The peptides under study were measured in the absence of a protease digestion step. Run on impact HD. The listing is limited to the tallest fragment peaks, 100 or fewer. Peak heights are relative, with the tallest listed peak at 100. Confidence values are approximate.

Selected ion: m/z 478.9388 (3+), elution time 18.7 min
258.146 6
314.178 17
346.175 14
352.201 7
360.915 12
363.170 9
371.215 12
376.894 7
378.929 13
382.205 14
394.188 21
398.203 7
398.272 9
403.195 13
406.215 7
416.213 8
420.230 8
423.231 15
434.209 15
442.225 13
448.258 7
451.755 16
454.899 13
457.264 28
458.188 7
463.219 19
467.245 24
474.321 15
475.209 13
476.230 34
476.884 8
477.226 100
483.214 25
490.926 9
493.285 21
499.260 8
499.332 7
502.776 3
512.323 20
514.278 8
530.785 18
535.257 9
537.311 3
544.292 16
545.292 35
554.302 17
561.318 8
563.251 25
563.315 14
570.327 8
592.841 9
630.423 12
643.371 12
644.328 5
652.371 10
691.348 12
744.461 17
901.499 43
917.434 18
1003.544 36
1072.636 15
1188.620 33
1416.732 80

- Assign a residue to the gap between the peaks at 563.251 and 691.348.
  The difference is 128.097, which corresponds to lysine (K), residue mass 128.095.

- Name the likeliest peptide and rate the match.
  M[+15.9949]SKAEKNGVKITL, 0.99

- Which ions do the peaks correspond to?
  474.321 is y4; 630.423 is y6; 744.461 is y7; 1072.636 is y10; 363.170 is b3; 434.209 is b4; 563.251 is b5; 691.348 is b6; 346.175 is b6^2; 403.195 is b7^2; 545.292 is b10^2; 652.371 is b12^2; 499.260 is b5-CH4SO; 394.188 is b7-H2O^2; 406.215 is a4; 535.257 is a5; 398.272 is int(GVKI); 416.213 is int(SKAE)

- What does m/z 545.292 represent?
  The m/z 545.292 peak is b10^2, meaning the first 10 residues (MSKAEKNGVK), charge 2+.

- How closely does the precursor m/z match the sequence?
  Calculation gives m/z 478.9377, hence an error of +2.3 ppm.